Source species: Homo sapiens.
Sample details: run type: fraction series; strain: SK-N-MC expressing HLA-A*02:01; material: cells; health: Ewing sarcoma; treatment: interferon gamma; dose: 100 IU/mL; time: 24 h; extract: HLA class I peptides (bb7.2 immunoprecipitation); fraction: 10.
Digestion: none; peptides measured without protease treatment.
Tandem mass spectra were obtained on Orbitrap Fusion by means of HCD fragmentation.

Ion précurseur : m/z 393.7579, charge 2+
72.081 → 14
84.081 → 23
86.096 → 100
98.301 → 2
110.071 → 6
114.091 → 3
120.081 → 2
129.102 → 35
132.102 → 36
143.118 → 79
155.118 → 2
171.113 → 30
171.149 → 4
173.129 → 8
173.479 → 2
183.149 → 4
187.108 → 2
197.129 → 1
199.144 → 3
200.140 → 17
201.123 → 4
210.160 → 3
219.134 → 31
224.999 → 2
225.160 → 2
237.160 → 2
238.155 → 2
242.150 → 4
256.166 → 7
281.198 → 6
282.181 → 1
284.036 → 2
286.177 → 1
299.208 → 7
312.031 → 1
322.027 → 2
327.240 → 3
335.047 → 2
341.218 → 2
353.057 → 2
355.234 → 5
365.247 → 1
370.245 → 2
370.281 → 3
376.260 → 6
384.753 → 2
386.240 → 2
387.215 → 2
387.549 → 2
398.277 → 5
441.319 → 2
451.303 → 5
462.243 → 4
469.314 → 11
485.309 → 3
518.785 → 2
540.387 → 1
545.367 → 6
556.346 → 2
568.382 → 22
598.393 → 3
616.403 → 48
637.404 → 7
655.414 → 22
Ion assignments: 132.102 [y1], 219.134 [y2], 545.367 [y5], 616.403 [y6], 365.247 [y7(2+)], 171.113 [b2], 242.150 [b3], 370.245 [b4], 469.314 [b5], 568.382 [b6], 655.414 [b7], 114.091 [y1-H2O], 201.123 [y2-H2O], 598.393 [y6-H2O], 451.303 [b5-H2O], 637.404 [b7-H2O], 143.118 [a2], 441.319 [a5], 540.387 [a6], 384.753 [p-H2O(2+)], 171.149 [internal VV-CO], 187.108 [internal VS], 199.144 [internal VV], 200.140 [internal AK], 286.177 [internal VVS], 299.208 [internal AKV], 327.240 [internal KVV], 398.277 [internal AKVV], 72.081 [imm(V)], 84.081 [imm(K-NH3)], 86.096 [imm(L/I)]
Best candidate: GLAKVVSL
Certainty: almost certain, 99%
Modifications: none
Molecular formula: C36H67N9O10
Error: +0.2 ppm
Bonds covered: 7 of 7
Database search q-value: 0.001
Precursor neutral mass: 785.501 Da
Order not shown by the fragments: none